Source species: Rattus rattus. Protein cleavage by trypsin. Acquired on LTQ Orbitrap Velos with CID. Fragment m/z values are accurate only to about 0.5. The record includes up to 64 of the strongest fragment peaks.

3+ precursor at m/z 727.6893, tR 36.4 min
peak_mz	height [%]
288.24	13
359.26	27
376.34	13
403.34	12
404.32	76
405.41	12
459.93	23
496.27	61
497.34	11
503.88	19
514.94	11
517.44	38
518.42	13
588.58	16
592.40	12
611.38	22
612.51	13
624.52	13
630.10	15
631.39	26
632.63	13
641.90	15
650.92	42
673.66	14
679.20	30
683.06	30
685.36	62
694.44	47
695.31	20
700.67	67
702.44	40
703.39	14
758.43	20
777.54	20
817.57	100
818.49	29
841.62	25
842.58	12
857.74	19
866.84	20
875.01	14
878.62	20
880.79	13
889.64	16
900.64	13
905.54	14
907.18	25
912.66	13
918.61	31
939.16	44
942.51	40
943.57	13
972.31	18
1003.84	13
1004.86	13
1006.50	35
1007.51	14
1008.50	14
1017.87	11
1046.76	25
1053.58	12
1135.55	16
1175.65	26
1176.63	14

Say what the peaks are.
288.24 is y2, 359.26 is y3, 376.34 is a1, 404.32 is b1, 405.41 is b1 isotope, 496.27 is y4, 497.34 is y4 isotope, 503.88 is y8++, 517.44 is b2, 518.42 is b2 isotope, 588.58 is b8++, 611.38 is y5, 630.10 is b9-H2O++, 631.39 is b3, 683.06 is y11++, 702.44 is b4, 703.39 is b4 isotope, 758.43 is y6, 817.57 is b5, 818.49 is b5 isotope, 889.64 is y15++, 905.54 is y7, 918.61 is b6, 1006.50 is y8, 1007.51 is y8 isotope, 1046.76 is b7, 1135.55 is y9, 1175.65 is b8, 1176.63 is b8 isotope

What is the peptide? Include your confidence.
[+304.2054]-VLNADTQETM[+15.9949]M[+15.9949]DHALR - firm, 99%

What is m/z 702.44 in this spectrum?
Ion b4 is the peak at m/z 702.44: the first 4 residues (VLNA), charge 1+.

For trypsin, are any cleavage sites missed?
Zero missed sites.